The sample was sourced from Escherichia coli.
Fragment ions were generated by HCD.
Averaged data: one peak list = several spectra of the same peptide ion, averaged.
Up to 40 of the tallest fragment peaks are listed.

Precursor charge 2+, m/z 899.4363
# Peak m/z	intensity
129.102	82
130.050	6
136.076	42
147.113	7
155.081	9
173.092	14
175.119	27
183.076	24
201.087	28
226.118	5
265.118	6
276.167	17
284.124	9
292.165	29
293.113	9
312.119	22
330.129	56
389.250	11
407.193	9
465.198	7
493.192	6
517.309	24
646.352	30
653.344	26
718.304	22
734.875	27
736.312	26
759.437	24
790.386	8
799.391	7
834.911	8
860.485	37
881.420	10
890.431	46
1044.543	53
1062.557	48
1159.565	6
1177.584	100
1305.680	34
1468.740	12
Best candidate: EAEYKDW[Oxidation]TIEQITR (confidence 99%)
Elemental formula: C79H120N20O28
Monoisotopic mass: 1796.8581 Da
Bond coverage: 13 of 13
From protein: Tryptophanase (tnaA, P0A853)
Organism: Escherichia coli
Peak identities:
- 175.119: y1
- 276.167: y2
- 389.250: y3
- 517.309: y4
- 646.352: y5
- 759.437: y6
- 860.485: y7
- 1062.557: y8
- 1177.584: y9
- 1305.680: y10
- 653.344: y10++
- 1468.740: y11
- 734.875: y11++
- 799.391: y12++
- 834.911: y13++
- 201.087: b2
- 330.129: b3
- 493.192: b4
- 736.312: b6
- 1044.543: y8-H2O
- 1159.565: y9-H2O
- 790.386: y12-H2O++
- 183.076: b2-H2O
- 312.119: b3-H2O
- 718.304: b6-H2O
- 173.092: a2
- 465.198: a4
- 890.431: p-H2O++
- 265.118: EY-CO internal
- 292.165: YK internal
- 293.113: EY internal
- 407.193: YKD internal
- 136.076: Imm-Y